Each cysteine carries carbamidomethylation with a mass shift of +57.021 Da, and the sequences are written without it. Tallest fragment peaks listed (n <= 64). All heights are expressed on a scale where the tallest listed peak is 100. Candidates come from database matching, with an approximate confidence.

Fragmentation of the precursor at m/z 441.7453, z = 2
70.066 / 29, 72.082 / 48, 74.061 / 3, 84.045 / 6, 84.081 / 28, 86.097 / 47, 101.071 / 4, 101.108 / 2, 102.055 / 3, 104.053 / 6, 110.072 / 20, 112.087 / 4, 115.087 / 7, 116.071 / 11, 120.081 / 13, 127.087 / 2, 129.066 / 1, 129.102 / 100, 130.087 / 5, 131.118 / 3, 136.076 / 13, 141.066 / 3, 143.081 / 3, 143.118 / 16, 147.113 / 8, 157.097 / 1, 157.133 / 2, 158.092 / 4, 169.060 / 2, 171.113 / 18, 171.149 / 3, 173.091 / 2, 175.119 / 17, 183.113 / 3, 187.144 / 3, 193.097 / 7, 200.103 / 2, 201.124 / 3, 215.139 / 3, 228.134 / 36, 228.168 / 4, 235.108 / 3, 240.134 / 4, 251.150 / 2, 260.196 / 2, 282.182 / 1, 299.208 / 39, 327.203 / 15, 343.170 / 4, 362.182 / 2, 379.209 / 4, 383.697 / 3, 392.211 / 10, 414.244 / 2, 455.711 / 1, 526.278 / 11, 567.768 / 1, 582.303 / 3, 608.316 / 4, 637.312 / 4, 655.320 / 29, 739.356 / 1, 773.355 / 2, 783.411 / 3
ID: VKEFFGR
Match probability: 0.99
Alternatives: none
Modified residues: none | Elemental formula: C42H63N11O10 | Theoretical neutral mass: 881.4759 Da | Intensity explained: 30% | Bonds covered: 5 of 6 | From protein: Chaperone protein DnaK (dnaK, P95334) | Order not shown by the fragments: F5-G6
Identified fragments: Imm-V (72.082); Imm-E-H2O (84.045); Imm-K-NH3 (84.081); Imm-K (101.108); Imm-E (102.055); Imm-R-NH3 (112.087); Imm-F (120.081); y1-NH3 (158.092); y1 (175.119); b2 (228.168); y3-NH3 (362.182); y3 (379.209); y6-NH3(2+) (383.697); y6(2+) (392.211); y4 (526.278); y5-H2O (637.312); y5 (655.320); y6 (783.411)

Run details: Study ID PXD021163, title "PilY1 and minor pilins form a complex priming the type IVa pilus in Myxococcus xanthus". Sample source (organism): Myxococcus xanthus DK 1622. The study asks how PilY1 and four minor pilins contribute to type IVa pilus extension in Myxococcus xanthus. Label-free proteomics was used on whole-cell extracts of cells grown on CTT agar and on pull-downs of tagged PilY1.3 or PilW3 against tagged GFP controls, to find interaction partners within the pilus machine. Cells lysed in 2% SLS at 95 °C, reduced (TCEP), alkylated (iodoacetamide), acetone precipitated, trypsin digested, C18 desalted; nanoLC C18 120 min gradient on Q Exactive Plus, data-dependent MS/MS, label-free quantification (iBAQ). The peptides come from proteins digested with trypsin.